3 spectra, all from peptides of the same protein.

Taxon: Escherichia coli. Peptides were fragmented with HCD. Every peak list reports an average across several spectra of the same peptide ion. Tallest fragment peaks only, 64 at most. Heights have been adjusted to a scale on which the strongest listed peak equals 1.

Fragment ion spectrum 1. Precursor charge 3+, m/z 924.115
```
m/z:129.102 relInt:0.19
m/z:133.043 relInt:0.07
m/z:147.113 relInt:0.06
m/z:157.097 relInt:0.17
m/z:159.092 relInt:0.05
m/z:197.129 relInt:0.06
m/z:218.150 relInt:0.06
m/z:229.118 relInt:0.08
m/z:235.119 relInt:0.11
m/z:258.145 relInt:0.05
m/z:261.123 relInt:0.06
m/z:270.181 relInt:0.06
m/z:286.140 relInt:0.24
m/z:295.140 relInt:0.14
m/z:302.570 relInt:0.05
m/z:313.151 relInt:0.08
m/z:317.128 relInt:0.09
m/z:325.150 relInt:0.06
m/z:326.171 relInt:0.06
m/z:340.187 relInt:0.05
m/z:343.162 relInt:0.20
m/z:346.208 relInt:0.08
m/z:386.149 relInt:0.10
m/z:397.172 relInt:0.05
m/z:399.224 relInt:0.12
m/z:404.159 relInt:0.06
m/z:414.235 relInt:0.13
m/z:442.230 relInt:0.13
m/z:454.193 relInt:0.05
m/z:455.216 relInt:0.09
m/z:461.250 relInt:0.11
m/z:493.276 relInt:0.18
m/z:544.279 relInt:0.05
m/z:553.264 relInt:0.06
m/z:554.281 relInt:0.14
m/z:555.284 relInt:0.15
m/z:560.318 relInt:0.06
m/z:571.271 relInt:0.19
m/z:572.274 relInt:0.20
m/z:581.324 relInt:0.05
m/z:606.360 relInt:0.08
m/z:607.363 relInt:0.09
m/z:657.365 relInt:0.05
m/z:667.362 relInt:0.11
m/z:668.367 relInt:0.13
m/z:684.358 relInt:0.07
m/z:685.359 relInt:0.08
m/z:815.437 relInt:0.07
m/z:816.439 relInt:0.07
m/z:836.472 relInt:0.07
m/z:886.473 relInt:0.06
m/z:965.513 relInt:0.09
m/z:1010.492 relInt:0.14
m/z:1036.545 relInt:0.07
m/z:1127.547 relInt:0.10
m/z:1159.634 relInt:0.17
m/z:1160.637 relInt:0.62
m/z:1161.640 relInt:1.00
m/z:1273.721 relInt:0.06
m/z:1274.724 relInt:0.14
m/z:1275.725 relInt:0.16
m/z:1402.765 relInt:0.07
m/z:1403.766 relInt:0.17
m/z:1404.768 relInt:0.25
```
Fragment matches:
147.113 → y1
218.150 → y2
461.250 → y4
560.318 → y5
836.472 → y7
965.513 → y8
1036.545 → y9
1010.492 → y17 2+
1127.547 → y19 2+
157.097 → b1
317.128 → b2
404.159 → b3
386.149 → b3-H2O
129.102 → a1
133.043 → Imm-C(cam)
159.092 → Imm-W
Proposed peptides: {"(carb)-IC(cam)SIPHPSYHEEQLAEYIVGWAK": "firm"}

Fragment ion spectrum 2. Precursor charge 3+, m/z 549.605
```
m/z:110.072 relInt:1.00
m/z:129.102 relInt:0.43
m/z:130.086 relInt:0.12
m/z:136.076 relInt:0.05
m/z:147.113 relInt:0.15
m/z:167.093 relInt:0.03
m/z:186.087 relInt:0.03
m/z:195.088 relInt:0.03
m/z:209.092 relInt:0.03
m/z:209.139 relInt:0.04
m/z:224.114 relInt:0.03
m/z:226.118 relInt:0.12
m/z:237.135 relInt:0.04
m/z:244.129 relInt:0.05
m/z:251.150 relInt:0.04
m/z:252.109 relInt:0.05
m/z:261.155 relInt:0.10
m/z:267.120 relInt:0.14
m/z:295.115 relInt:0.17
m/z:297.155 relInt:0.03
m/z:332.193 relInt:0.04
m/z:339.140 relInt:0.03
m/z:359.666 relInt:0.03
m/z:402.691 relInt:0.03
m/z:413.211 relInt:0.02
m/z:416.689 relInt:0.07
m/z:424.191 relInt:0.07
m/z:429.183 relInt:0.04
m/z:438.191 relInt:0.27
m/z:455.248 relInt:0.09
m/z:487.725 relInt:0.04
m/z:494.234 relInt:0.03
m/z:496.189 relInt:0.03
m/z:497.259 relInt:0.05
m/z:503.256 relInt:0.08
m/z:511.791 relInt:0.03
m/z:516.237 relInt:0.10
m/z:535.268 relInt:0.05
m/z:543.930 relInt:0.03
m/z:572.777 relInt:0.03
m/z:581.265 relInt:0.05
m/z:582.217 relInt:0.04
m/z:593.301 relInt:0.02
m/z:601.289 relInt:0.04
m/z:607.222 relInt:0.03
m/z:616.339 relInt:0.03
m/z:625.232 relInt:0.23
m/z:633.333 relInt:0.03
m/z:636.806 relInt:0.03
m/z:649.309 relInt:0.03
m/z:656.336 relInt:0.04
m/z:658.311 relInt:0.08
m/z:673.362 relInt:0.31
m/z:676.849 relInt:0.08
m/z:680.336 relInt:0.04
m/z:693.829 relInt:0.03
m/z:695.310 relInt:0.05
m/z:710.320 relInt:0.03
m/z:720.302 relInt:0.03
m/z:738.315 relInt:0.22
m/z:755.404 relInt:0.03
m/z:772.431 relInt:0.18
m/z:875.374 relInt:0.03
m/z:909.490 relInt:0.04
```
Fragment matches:
147.113 → y1
261.155 → y2
332.193 → y3
503.256 → y5
616.339 → y6
673.362 → y7
772.431 → y8
909.490 → y9
455.248 → y9 2+
511.791 → y10 2+
633.333 → y13 2+
676.849 → y14 2+
497.259 → y15 3+
295.115 → b3
496.189 → b6
625.232 → b7
738.315 → b8
875.374 → b9
438.191 → b9 2+
487.725 → b10 2+
516.237 → b11 2+
572.777 → b12 2+
601.289 → b13 2+
658.311 → b14 2+
693.829 → b15 2+
129.102 → y1-H2O
130.086 → y1-NH3
244.129 → y2-NH3
656.336 → y7-NH3
755.404 → y8-NH3
607.222 → b7-H2O
720.302 → b8-H2O
429.183 → b9-H2O 2+
649.309 → b14-H2O 2+
267.120 → a3
710.320 → a8
543.930 → precursor-NH3 3+
167.093 → GH-CO internal
186.087 → NA internal
195.088 → GH internal
209.139 → HV-CO internal
237.135 → HV internal
251.150 → IH internal
339.140 → GHSG internal
110.072 → Imm-H
Proposed peptides: {"(carb)-GGHSGGEIHVGLGNANK": "firm"}

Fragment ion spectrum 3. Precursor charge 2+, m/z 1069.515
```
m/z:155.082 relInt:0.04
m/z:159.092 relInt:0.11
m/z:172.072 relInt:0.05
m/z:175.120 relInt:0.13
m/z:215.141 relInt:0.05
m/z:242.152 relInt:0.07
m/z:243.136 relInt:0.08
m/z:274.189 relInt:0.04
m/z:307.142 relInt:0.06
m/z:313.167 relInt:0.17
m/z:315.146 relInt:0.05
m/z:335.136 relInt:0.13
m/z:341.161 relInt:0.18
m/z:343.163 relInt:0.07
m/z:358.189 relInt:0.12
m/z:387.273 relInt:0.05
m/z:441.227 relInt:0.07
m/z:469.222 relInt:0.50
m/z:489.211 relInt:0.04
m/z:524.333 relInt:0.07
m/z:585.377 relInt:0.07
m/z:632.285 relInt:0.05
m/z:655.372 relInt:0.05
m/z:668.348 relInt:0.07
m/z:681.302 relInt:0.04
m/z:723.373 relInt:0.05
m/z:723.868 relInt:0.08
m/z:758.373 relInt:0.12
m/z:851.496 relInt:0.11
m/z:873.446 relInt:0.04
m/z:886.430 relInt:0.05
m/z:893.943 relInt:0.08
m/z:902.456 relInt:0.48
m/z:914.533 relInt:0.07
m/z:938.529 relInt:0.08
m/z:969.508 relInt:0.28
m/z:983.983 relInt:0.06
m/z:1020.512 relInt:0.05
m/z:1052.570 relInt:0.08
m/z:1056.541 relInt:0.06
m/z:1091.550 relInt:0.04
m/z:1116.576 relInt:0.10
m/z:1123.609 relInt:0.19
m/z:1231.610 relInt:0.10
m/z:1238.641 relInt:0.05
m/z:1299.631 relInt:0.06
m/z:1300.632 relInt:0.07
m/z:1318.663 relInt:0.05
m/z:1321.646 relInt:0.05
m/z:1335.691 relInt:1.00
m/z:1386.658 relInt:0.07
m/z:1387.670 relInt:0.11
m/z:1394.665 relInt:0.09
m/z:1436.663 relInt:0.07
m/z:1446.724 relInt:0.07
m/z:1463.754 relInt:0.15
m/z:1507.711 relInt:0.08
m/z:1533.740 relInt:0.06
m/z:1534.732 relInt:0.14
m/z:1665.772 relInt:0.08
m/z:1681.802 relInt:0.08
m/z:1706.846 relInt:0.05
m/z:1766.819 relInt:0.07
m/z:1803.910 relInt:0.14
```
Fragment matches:
175.120 → y1
274.189 → y2
387.273 → y3
524.333 → y4
655.372 → y5
851.496 → y7
938.529 → y8
1052.570 → y9
1123.609 → y10
1238.641 → y11
1335.691 → y12
668.348 → y12 2+
1463.754 → y13
1706.846 → y15
1803.910 → y16
902.456 → y16 2+
983.983 → y17 2+
172.072 → b2
335.136 → b3
489.211 → b5
1318.663 → y12-NH3
1446.724 → y13-NH3
723.373 → y13-H2O 2+
723.868 → y13-NH3 2+
893.943 → y16-NH3 2+
307.142 → a3
155.082 → PG internal
315.146 → WQ internal
341.161 → PGW internal
469.222 → PGWQ internal
681.302 → PGWQPD internal
159.092 → Imm-W
Proposed peptides: {"(carb)-GAYPGWQPDANSPVMHLVR": "firm"}

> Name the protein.
Cytosol non-specific dipeptidase (pepD, P15288).

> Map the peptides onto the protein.
ICSIPHPSYHEEQLAEYIVGWAK (19-41), GGHSGGEIHVGLGNANK (213-229), GAYPGWQPDANSPVMHLVR (394-412).

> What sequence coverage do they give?
Residue count: 59 covered of 485 total (12%).